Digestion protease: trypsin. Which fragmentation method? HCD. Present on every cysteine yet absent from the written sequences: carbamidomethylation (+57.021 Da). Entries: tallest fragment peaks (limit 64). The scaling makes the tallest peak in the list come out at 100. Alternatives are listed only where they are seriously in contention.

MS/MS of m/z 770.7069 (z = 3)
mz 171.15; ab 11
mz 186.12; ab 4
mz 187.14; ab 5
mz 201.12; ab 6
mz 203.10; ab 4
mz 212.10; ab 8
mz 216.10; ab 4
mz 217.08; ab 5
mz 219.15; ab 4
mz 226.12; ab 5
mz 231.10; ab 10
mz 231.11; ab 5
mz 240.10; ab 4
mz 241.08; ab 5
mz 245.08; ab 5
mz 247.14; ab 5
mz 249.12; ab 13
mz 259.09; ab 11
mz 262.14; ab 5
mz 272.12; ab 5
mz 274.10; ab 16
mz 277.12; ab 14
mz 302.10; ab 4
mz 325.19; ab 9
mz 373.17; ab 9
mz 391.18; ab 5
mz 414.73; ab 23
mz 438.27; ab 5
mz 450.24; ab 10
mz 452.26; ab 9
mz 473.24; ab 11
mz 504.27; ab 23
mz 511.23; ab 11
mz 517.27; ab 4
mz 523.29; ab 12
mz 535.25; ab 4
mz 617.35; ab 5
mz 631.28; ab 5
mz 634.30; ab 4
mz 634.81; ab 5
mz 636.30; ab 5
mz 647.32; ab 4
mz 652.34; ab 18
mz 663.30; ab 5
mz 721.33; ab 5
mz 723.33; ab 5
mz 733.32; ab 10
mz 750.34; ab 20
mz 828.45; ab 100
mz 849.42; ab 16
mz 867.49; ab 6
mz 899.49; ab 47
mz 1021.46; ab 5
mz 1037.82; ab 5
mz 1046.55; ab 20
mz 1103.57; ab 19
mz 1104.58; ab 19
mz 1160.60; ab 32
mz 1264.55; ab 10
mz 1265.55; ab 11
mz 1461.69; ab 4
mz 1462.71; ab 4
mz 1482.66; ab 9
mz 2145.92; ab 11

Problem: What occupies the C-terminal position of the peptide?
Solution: K = lysine.

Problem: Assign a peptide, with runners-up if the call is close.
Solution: YGKDATNVGDEGGFAPNILEN[Deamidated]K (very strong, 99%)

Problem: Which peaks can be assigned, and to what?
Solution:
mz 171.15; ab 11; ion ?
mz 186.12; ab 4; ion int GK
mz 187.14; ab 5; ion ?
mz 201.12; ab 6; ion ?
mz 203.10; ab 4; ion ?
mz 212.10; ab 8; ion int PN
mz 216.10; ab 4; ion int TN
mz 217.08; ab 5; ion int DE-CO
mz 219.15; ab 4; ion ?
mz 226.12; ab 5; ion ?
mz 231.10; ab 10; ion ?
mz 231.11; ab 5; ion ?
mz 240.10; ab 4; ion ?
mz 241.08; ab 5; ion ?
mz 245.08; ab 5; ion int DE
mz 247.14; ab 5; ion ?
mz 249.12; ab 13; ion ?
mz 259.09; ab 11; ion ?
mz 262.14; ab 5; ion y2
mz 272.12; ab 5; ion int VGD
mz 274.10; ab 16; ion ?
mz 277.12; ab 14; ion ?
mz 302.10; ab 4; ion int GDE
mz 325.19; ab 9; ion int PNI
mz 373.17; ab 9; ion y3-H2O
mz 391.18; ab 5; ion y3
mz 414.73; ab 23; ion y7^2
mz 438.27; ab 5; ion int PNIL
mz 450.24; ab 10; ion y8^2
mz 452.26; ab 9; ion ?
mz 473.24; ab 11; ion ?
mz 504.27; ab 23; ion y4
mz 511.23; ab 11; ion b10^2
mz 517.27; ab 4; ion ?
mz 523.29; ab 12; ion ?
mz 535.25; ab 4; ion b5
mz 617.35; ab 5; ion y5
mz 631.28; ab 5; ion ?
mz 634.30; ab 4; ion ?
mz 634.81; ab 5; ion ?
mz 636.30; ab 5; ion b6
mz 647.32; ab 4; ion ?
mz 652.34; ab 18; ion ?
mz 663.30; ab 5; ion ?
mz 721.33; ab 5; ion ?
mz 723.33; ab 5; ion ?
mz 733.32; ab 10; ion b7-NH3
mz 750.34; ab 20; ion b7
mz 828.45; ab 100; ion y7
mz 849.42; ab 16; ion b8
mz 867.49; ab 6; ion ?
mz 899.49; ab 47; ion y8
mz 1021.46; ab 5; ion b10
mz 1037.82; ab 5; ion ?
mz 1046.55; ab 20; ion y9
mz 1103.57; ab 19; ion y10
mz 1104.58; ab 19; ion y10 M+1
mz 1160.60; ab 32; ion y11
mz 1264.55; ab 10; ion b13
mz 1265.55; ab 11; ion b13 M+1
mz 1461.69; ab 4; ion y14
mz 1462.71; ab 4; ion ?
mz 1482.66; ab 9; ion b15
mz 2145.92; ab 11; ion ?